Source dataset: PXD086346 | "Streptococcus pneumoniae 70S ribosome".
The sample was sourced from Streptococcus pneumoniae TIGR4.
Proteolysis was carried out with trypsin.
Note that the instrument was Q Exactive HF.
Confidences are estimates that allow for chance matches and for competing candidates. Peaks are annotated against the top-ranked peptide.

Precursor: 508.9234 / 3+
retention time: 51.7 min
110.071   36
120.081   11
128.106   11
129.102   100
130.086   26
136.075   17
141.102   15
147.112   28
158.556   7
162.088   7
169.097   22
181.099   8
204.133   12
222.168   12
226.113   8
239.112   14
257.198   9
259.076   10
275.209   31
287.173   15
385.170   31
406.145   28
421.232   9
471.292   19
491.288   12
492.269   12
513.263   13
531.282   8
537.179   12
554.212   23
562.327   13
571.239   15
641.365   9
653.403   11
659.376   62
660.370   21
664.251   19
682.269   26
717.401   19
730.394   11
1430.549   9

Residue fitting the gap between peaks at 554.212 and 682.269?
For a gap of 128.057, the match is glutamine (Q), with residue mass 128.059.

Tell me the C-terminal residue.
Lysine (K)

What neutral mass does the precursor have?
The m/z less the proton mass (1.00728), all multiplied by 3, is 1523.748 Da.

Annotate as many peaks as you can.
129.10,y1-H2O
659.38,y6
385.17,internal-PATD
275.21,y2
147.11,y1
406.15,b3-NH3
682.27,b5
130.09,y1-NH3
554.21,b4
664.25,b5-H2O
562.33,y5
491.29,y4
537.18,b4-NH3
120.08,imm(F)
259.08,b2-NH3
257.20,y2-H2O
641.37,y6-H2O

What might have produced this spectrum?
QM(+15.99)FMQLAPATDKK
Confidence: confident, 98%

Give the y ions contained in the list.
y1, y2, y4, y5 and y6.

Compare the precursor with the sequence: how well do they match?
The calculated m/z is 508.9232, so the error is +0.5 ppm.

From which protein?
Translation initiation factor IF-3 (infC, P65144), residues 173 to 185.